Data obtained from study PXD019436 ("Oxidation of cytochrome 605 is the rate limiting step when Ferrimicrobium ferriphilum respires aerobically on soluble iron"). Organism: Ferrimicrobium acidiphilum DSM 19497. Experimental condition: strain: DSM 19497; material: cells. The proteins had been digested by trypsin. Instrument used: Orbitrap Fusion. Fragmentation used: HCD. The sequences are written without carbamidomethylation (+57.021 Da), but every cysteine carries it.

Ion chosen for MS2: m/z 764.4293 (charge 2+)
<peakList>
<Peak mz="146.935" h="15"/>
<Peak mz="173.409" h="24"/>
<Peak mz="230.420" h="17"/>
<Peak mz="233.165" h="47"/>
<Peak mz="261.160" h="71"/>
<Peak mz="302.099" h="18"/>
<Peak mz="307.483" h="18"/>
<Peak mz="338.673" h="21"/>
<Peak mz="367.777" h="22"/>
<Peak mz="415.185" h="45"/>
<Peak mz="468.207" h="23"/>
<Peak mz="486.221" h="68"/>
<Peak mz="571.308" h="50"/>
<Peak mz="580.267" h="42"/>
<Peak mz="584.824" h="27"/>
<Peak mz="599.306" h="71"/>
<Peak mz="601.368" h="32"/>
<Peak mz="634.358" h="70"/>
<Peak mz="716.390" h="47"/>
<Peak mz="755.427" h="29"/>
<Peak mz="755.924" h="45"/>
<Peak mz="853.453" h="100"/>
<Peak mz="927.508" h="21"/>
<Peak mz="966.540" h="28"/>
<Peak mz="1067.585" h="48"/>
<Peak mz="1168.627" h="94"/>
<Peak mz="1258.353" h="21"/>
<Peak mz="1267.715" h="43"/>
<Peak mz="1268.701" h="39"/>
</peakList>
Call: FLVTTLHDLNNLK - 0.99
Chemical formula: C70H114N18O20; Theoretical neutral mass: 1526.8457 Da; Precursor mass error: -1.1 ppm; Share of listed intensity explained: 59%; From protein: Alanine-anticapsin ligase BacD (bacD, A0A0D8FU56); Residues: 122-134; Neutral mass: 1526.844 Da; Stretches of unproven order: F1-L2, L9-K13
Ions assigned: [(233.165, "a2+"), (261.160, "b2+"), (584.824, "y10++"), (601.368, "y5+"), (634.358, "y11++"), (716.390, "y6+"), (755.427, "parent-H2O++"), (755.924, "parent-NH3++"), (853.453, "y7+"), (927.508, "b8+"), (966.540, "y8+"), (1067.585, "y9+"), (1168.627, "y10+"), (1267.715, "y11+")]